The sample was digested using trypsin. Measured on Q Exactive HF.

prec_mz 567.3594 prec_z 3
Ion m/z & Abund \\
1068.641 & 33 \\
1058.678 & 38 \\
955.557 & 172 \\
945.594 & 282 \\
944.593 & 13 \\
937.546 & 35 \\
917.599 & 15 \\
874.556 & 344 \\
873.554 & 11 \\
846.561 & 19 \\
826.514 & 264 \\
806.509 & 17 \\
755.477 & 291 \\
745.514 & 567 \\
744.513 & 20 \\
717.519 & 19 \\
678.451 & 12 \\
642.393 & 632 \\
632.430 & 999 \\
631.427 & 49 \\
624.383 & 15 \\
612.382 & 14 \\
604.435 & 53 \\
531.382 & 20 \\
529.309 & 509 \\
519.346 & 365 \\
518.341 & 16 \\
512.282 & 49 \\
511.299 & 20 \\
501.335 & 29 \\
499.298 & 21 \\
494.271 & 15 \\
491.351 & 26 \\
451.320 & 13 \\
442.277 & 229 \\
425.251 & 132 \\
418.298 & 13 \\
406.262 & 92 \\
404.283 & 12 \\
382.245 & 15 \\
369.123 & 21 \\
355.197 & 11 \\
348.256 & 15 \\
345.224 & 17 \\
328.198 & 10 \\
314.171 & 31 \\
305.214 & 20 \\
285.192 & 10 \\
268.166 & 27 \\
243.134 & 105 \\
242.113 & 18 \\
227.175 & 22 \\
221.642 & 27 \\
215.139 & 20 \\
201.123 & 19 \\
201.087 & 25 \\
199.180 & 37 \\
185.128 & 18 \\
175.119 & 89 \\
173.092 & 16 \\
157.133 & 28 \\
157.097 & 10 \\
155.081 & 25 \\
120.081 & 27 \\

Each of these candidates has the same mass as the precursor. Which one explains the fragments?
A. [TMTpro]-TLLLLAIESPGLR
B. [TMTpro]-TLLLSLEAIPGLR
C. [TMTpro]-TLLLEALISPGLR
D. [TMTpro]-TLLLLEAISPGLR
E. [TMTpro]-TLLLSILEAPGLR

Option C: [TMTpro]-TLLLEALISPGLR. How many b and y ions match? 11 for A, 10 for B, 17 for C, 13 for D and 10 for E.

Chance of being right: 99%
Assigned peaks: 632.430 [b3] | 642.393 [y6] | 745.514 [b4] | 529.309 [y5] | 519.346 [b2] | 874.556 [b5] | 755.477 [y7] | 945.594 [b6] | 826.514 [y8] | 442.277 [y4] | 955.557 [y9] | 425.251 [y4-NH3] | 243.134 [internal LE] | 406.262 [b1] | 175.119 [y1] | 604.435 [a3] | 512.282 [y5-NH3] | 1058.678 [b7] | 199.180 [internal LL-CO] | 937.546 [y9-H2O] | 1068.641 [y10] | 314.171 [internal LEA] | 501.335 [b2-H2O] | 157.133 [internal AL-CO] | 221.642 [y4^2+] | 268.166 [internal PGL] | 491.351 [a2] | 201.087 [internal EA] | 155.081 [internal PG] | 227.175 [internal LL] | 305.214 [intact tag] | 511.299 [y5-H2O] | 215.139 [internal LE-CO] | 717.519 [a4] | 201.123 [internal IS] | 846.561 [a5] | 185.128 [internal AL] | 242.113 [internal SPG] | 345.224 [y3] | 173.092 [internal EA-CO] | 624.383 [y6-H2O] | 917.599 [a6] | 355.197 [internal ISPG] | 328.198 [y3-NH3]